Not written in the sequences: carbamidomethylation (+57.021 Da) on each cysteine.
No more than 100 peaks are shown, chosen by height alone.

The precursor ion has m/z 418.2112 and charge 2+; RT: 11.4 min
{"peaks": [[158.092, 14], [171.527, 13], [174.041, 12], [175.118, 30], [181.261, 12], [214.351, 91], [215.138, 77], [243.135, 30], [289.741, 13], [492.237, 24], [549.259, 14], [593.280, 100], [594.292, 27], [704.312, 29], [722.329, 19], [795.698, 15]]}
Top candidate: LETSTER [firm, 99%]
Mods: none | Theoretical neutral mass: 834.4083 Da | Precursor error: -0.6 ppm | Share of listed intensity explained: 62% | Bond coverage: 4 of 6 | Source protein: Transcription termination factor Rho (rho, P9WHF3) | Protein positions: 325-331 | Order not shown by the fragments: S4-E6
Explained peaks: 158.09 -> y1-NH3, 175.12 -> y1, 215.14 -> a2, 243.14 -> b2, 492.24 -> y4, 593.28 -> y5, 704.31 -> y6-H2O, 722.33 -> y6

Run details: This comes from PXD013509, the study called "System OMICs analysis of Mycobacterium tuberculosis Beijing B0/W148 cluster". Origin (species): Mycobacterium tuberculosis. Proteins were subjected to digestion with trypsin. The instrument was Q Exactive.